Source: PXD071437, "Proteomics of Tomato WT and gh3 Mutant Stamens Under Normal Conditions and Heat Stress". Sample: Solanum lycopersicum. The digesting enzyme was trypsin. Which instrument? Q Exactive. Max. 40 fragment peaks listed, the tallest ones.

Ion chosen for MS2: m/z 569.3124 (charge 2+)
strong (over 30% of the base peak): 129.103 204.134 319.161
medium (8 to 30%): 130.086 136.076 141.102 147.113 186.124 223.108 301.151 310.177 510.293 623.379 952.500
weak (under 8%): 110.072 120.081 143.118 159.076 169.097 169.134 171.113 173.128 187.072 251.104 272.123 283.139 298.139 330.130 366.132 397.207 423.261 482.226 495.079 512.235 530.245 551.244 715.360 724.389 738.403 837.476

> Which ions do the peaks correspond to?
y1-H2O = 129.10 | y1-NH3 = 130.09 | Y immonium = 136.08 | y1 = 147.11 | b2-NH3 = 169.10 | b2 = 186.12 | b3-H2O = 283.14 | b3 = 301.15 | y2 = 310.18 | int. DVD = 330.13 | y3 = 423.26 | y4 = 510.29 | y5 = 623.38 | b7 = 715.36 | y6 = 738.40 | y7 = 837.48 | y8 = 952.50

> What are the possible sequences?
GKDVDLSIYK (0.99)

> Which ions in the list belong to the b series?
b2, b3 and b7.